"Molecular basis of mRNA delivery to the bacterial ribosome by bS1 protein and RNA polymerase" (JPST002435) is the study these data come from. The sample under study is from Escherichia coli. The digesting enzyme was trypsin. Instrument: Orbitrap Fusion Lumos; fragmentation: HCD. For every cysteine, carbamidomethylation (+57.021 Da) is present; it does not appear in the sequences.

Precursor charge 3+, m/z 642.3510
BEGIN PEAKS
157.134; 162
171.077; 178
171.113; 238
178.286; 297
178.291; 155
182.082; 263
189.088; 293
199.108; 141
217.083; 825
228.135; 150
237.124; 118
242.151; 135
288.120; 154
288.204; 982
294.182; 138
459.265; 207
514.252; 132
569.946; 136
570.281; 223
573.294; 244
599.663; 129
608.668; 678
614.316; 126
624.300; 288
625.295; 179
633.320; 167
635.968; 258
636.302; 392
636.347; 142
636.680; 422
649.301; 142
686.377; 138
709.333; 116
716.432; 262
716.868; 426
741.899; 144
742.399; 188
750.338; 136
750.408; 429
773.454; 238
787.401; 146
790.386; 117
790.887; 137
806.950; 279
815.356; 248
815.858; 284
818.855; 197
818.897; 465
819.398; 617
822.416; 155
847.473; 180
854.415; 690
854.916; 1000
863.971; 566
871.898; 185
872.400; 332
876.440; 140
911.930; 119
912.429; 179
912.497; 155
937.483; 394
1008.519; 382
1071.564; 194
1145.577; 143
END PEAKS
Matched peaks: a2 = 171.11; b2 = 199.11; internal-AGL = 242.15; y2 = 294.18; b8++ = 459.27; y10++ = 573.29; y16+++ = 608.67; p-H2O+++ = 636.35; p-NH3+++ = 636.68; y12++ = 686.38; y13-NH3++ = 741.90; y13-NH3++ 13C = 742.40; y13++ = 750.41; y14++ = 806.95; y15++ = 863.97; y16++ = 912.50; y8 = 937.48; y9 = 1008.52; y10 = 1145.58
Rank 1: TPNIQIIHAGLE[+14.0157]CGLFK, 80%
Observed mass: 1924.031 Da